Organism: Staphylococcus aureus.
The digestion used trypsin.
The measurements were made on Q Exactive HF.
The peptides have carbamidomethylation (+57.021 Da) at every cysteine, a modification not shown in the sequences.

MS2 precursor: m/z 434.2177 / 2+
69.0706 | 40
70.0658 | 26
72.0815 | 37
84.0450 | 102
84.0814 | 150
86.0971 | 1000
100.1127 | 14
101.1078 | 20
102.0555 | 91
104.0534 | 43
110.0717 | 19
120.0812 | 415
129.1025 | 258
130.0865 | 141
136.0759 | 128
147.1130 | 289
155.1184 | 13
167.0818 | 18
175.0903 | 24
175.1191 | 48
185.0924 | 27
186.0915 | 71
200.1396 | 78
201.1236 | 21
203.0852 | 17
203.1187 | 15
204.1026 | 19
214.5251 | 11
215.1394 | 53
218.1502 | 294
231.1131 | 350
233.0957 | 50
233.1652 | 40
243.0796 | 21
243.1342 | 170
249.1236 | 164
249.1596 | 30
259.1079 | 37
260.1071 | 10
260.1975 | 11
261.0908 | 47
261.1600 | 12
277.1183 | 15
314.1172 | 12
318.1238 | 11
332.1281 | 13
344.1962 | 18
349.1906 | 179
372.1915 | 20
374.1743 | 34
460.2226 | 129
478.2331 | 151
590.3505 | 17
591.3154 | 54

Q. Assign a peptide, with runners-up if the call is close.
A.
#1 EFIEMAK (near certain, 99%)

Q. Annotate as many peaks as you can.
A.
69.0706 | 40 [n/a]
70.0658 | 26 [n/a]
72.0815 | 37 [n/a]
84.0450 | 102 [E-H2O immonium]
84.0814 | 150 [K-NH3 immonium]
86.0971 | 1000 [L/I immonium]
100.1127 | 14 [n/a]
101.1078 | 20 [K immonium]
102.0555 | 91 [a1]
104.0534 | 43 [M immonium]
110.0717 | 19 [n/a]
120.0812 | 415 [F immonium]
129.1025 | 258 [y1-H2O]
130.0865 | 141 [y1-NH3]
136.0759 | 128 [n/a]
147.1130 | 289 [y1]
155.1184 | 13 [n/a]
167.0818 | 18 [n/a]
175.0903 | 24 [MA-CO internal]
175.1191 | 48 [n/a]
185.0924 | 27 [n/a]
186.0915 | 71 [n/a]
200.1396 | 78 [y2-H2O]
201.1236 | 21 [y2-NH3]
203.0852 | 17 [MA internal]
203.1187 | 15 [n/a]
204.1026 | 19 [n/a]
214.5251 | 11 [n/a]
215.1394 | 53 [IE-CO internal]
218.1502 | 294 [y2]
231.1131 | 350 [n/a]
233.0957 | 50 [EM-CO internal]
233.1652 | 40 [FI-CO internal]
243.0796 | 21 [EM-H2O internal]
243.1342 | 170 [IE internal]
249.1236 | 164 [a2]
249.1596 | 30 [n/a]
259.1079 | 37 [b2-H2O]
260.1071 | 10 [n/a]
260.1975 | 11 [n/a]
261.0908 | 47 [EM internal]
261.1600 | 12 [FI internal]
277.1183 | 15 [b2]
314.1172 | 12 [EMA-H2O internal]
318.1238 | 11 [n/a]
332.1281 | 13 [EMA internal]
344.1962 | 18 [n/a]
349.1906 | 179 [y3]
372.1915 | 20 [b3-H2O]
374.1743 | 34 [IEM internal]
460.2226 | 129 [y4-H2O]
478.2331 | 151 [y4]
590.3505 | 17 [n/a]
591.3154 | 54 [y5]

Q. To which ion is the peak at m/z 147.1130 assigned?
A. The ion y1 gives the peak at m/z 147.1130; it corresponds to the last residue (K), charge 1+.

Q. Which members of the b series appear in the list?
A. b2.